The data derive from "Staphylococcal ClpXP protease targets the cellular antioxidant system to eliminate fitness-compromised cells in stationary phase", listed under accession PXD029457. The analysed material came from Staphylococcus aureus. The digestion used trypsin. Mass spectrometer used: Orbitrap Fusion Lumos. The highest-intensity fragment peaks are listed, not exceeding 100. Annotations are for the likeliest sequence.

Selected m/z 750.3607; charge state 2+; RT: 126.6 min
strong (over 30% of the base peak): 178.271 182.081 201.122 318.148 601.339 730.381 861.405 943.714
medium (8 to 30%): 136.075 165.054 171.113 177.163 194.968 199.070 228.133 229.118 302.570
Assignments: 182.081 [y1 +Y], 318.148 [b3 +M[Oxidation]GI], 601.339 [b6 +LGI], 730.381 [b7 +E], 171.113 [internal GI], 136.075 [Y immonium]
Top hit: M[Oxidation]GILGIEMESAGLY
Confidence: high
Alternatives: none
Modified residues: oxidation on M1 | Formula: C65H106N14O22S2 | Theoretical neutral mass: 1498.7048 Da | Error: +1.4 ppm | Intensity explained: 51% | Cleavages seen: 4 of 13 | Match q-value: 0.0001 | Observed mass: 1498.707 Da | Specificity: one end was not made by the enzyme | Order taken from the database: M1-I3, L4-I6, M8-L13